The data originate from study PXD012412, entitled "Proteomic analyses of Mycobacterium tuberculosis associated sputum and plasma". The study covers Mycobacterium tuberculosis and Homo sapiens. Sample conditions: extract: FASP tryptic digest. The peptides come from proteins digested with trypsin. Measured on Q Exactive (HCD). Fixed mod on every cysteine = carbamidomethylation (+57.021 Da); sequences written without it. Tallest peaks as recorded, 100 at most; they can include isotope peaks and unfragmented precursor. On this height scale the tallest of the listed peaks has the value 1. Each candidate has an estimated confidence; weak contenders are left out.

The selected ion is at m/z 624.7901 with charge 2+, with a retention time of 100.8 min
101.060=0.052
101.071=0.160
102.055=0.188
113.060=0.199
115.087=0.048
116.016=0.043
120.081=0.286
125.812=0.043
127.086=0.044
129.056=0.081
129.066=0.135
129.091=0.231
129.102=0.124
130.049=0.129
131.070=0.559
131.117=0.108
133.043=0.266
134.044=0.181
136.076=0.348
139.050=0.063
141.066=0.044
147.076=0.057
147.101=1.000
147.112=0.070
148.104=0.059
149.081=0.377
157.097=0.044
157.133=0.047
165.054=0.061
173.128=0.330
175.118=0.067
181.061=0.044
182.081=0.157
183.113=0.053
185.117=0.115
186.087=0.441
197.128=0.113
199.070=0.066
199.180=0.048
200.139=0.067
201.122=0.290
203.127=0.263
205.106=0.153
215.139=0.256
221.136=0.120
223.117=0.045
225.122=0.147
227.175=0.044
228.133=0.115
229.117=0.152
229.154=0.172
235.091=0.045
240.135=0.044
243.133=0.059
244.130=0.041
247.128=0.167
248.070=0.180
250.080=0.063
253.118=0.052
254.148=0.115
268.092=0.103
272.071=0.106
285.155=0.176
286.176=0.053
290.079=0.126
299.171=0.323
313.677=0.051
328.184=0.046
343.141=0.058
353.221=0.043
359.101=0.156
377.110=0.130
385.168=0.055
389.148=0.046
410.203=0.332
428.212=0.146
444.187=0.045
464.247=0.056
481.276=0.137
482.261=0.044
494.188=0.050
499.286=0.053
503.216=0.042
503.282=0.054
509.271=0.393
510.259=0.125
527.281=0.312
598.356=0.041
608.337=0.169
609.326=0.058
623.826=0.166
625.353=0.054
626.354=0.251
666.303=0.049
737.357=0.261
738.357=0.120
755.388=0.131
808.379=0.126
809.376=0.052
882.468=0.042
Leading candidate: ELGQVVECSLD [secure]
Elemental formula: C51H85N13O21S | Monoisotopic mass: 1247.5704 Da | Error: -3.8 ppm | Bond coverage: 6 of 10 | Protein: Mucin-5B (MUC5B, Q9HC84) | Precursor neutral mass: 1247.566 Da | Cleavage: one end was not made by the enzyme
Assigned peaks:
immonium Q 101.071
a(1) 102.055
immonium C(cam) 133.043
y(1) 134.044
a(2) 215.139
b(2)-H2O 225.122
y(2)-H2O 229.117
b(2) 243.133
y(2) 247.128
internal GQV 285.155
internal LGQ 299.171
internal VVE 328.184
internal ECS-H2O 359.101
internal ECS 377.110
internal VEC 389.148
b(4)-H2O 410.203
b(4) 428.212
y(4) 494.188
a(5) 499.286
b(5)-H2O 509.271
b(5)-NH3 510.259
b(5) 527.281
b(6)-H2O 608.337
b(6)-NH3 609.326
b(7) 755.388